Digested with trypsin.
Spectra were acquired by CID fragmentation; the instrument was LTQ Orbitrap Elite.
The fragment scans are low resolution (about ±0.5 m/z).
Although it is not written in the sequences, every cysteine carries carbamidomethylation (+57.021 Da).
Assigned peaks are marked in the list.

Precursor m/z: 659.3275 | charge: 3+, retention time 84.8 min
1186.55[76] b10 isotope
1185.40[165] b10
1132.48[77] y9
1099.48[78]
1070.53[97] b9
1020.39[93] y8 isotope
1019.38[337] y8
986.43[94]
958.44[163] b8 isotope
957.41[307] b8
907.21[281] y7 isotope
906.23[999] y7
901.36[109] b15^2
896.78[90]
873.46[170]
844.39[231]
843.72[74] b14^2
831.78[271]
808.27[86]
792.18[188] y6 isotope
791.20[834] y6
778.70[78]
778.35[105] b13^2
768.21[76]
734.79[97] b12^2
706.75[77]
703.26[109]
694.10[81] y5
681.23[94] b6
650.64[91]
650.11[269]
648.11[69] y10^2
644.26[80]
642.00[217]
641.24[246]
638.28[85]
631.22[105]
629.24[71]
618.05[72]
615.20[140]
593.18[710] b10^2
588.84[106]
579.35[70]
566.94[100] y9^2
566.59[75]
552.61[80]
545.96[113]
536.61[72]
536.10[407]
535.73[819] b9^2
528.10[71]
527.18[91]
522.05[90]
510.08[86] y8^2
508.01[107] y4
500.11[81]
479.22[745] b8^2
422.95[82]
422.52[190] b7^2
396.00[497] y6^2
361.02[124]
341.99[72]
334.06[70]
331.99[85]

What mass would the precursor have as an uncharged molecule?
With 1.00728 as the proton mass, (m/z − 1.00728) × 3 = 1974.961 Da.

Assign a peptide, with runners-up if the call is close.
NRPAELYLIDPWSMDR
Estimated confidence: near certain
Not ruled out: n/a